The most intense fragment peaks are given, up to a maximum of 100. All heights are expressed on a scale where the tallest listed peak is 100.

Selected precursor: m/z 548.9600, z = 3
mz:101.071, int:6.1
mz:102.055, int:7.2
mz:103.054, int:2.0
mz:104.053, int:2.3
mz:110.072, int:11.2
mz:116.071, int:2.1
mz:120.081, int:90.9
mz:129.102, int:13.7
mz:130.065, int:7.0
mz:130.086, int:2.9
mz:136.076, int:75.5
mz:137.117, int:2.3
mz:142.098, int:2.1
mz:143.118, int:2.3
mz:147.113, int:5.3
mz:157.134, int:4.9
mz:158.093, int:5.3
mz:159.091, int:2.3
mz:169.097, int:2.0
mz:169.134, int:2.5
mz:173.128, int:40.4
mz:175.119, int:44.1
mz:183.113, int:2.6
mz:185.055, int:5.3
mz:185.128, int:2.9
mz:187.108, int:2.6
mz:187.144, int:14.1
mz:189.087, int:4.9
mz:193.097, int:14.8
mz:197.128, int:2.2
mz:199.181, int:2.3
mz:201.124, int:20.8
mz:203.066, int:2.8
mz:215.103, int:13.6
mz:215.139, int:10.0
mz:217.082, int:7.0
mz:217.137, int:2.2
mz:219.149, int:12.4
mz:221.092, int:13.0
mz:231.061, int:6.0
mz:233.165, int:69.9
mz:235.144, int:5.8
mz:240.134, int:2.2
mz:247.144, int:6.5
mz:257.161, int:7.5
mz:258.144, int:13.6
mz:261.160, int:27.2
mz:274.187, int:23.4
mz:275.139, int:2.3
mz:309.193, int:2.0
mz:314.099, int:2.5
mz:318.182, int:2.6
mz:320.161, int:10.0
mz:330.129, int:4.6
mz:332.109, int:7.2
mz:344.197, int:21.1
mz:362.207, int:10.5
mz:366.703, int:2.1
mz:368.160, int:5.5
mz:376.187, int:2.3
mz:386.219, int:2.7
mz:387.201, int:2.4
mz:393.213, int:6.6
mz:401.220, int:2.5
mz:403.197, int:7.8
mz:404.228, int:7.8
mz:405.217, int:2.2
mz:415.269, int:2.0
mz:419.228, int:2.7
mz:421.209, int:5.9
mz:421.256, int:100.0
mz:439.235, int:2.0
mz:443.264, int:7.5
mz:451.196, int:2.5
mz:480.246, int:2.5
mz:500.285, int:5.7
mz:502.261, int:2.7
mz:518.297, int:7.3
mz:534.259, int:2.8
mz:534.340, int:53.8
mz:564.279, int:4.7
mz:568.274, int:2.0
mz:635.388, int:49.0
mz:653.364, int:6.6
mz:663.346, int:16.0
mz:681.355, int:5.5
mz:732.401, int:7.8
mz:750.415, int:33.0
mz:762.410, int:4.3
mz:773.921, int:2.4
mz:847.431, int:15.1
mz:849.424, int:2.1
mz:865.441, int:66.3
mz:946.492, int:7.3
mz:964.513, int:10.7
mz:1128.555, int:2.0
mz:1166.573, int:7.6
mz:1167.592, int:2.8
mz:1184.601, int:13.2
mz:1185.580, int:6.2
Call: FITVGYVDDTLFVR
Estimated probability: 0.99
Mods: none | Error: +1.4 ppm | Bonds covered: 12 of 13 | Observed mass: 1643.858 Da | Order not fixed by the main ion series: F1-I2
Peak assignments:
120.08 imm. F
136.08 imm. Y
158.09 y1-NH3
173.13 int TV-CO
175.12 y1
183.11 int TV-H2O
187.11 int VD-CO
187.14 int IT-CO
189.09 int DT-CO
193.10 int GY-CO
197.13 int IT-H2O
201.12 int TV
203.07 int DD-CO
215.10 int VD
215.14 int IT
217.08 int DT
219.15 int FV-CO
221.09 int GY
231.06 int DD
233.17 a2
240.13 int TVG-H2O
247.14 int FV
257.16 y2-NH3
258.14 int TVG
261.16 b2
274.19 y2
309.19 y5-H2O^2
314.10 int DDT-H2O
320.16 int VGY
330.13 int VDD
332.11 int DDT
344.20 b3-H2O
362.21 b3
366.70 y6-H2O^2
404.23 y3-NH3
419.23 int VGYV
421.21 int TVGY
421.26 y3
443.26 b4-H2O
500.29 b5-H2O
518.30 b5
534.34 y4
635.39 y5
653.36 a6
663.35 b6-H2O
681.36 b6
732.40 y6-H2O
750.42 y6
847.43 y7-H2O
865.44 y7
946.49 y8-H2O
964.51 y8
1166.57 y10-H2O
1184.60 y10

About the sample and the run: Derived from Homo sapiens. Sample conditions: material: prostate tissue, formalin-fixed paraffin-embedded; method: Super-SILAC spike-in standard, SAX fractionation, Q Exactive; extract: whole cell protein extract, FASP digest. The fragmentation method was HCD.